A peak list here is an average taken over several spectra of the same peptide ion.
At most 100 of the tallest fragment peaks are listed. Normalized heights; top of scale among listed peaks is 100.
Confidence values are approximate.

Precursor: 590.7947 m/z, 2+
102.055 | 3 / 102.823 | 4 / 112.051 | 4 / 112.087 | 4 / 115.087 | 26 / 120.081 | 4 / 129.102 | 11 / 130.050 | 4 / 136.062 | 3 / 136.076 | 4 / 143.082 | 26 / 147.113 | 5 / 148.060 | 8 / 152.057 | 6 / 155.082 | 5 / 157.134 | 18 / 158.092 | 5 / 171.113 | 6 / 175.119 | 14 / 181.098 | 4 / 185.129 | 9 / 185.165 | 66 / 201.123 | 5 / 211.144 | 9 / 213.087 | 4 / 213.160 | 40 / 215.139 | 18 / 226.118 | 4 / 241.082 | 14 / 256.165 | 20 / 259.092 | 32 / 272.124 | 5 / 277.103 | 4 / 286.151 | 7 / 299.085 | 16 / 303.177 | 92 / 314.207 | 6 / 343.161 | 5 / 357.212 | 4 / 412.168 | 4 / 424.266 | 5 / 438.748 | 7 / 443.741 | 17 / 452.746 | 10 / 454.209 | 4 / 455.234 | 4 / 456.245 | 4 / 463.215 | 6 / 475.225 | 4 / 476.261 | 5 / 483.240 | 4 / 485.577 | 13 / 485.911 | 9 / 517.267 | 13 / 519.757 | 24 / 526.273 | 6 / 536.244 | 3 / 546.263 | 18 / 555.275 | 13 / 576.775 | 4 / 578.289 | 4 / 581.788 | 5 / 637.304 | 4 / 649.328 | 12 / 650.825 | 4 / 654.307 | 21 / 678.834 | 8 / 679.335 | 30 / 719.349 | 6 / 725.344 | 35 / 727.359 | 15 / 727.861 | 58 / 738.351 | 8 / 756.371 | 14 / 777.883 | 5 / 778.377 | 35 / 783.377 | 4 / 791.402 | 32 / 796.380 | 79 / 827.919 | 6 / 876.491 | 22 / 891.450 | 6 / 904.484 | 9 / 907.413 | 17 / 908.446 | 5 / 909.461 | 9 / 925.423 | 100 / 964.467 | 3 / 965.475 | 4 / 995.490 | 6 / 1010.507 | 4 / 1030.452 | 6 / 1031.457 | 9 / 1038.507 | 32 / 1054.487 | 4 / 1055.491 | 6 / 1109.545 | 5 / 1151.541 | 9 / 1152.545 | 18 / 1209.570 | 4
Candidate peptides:
1) AAIEAAGGKIEE plus a sodium ion in place of a proton (+21.982 Da), site not determined: 0.99
Peak assignments:
148.060: y1
299.085: y2
412.168: y3
654.307: y6
725.344: y7
796.380: y8
925.423: y9
463.215: y9^2+
1038.507: y10
519.757: y10^2+
1109.545: y11
555.275: y11^2+
143.082: b2
256.165: b3
456.245: b5
517.267: b11^2+
130.050: y1-18
778.377: y8-18
907.413: y9-18
454.209: y9-18^2+
115.087: a2
581.788: parent-18^2+
272.124: int EAA
102.055: Imm-E

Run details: Sample: Escherichia coli. Acquired with HCD fragmentation.